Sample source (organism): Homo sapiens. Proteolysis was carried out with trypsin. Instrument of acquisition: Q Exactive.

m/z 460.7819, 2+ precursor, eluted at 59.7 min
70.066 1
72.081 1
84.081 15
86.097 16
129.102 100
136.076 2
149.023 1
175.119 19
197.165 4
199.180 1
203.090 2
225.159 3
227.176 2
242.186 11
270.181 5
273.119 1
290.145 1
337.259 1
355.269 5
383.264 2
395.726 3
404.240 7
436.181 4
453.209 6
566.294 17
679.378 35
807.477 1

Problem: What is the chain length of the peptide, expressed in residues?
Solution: Number of residues: 7.

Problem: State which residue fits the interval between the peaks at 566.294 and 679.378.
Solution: Peak-to-peak difference 113.084; matches leucine or isoleucine (L/I), residue mass 113.084.

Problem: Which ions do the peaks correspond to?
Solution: 175.12 y1 +R; 290.15 y2 +D; 453.21 y3 +Y; 566.29 y4 +I; 679.38 y5 +L; 807.48 y6 +K; 404.24 y6^2; 242.19 b2 +LK; 355.27 b3 +L; 273.12 y2-NH3; 436.18 y3-NH3; 395.73 y6-NH3^2; 225.16 b2-NH3; 337.26 b3-H2O; 199.18 internal LI-CO; 227.18 internal LI; 84.08 K-NH3 immonium; 86.10 L/I immonium; 136.08 Y immonium

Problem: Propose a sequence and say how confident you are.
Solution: {"LKLIYDR": "99%"}

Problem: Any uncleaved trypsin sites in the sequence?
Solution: Cleavage was missed after K2, for a total of 1.

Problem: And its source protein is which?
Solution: Peroxisome proliferator-activated receptor gamma (PPARG, P37231), residues 169 to 175.

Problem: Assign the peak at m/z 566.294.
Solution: The peak at m/z 566.294 belongs to y4, i.e. the last 4 residues (IYDR), charge 1+.

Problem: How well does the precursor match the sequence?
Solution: The theoretical value, m/z 460.7818, yields a relative error of +0.2 ppm.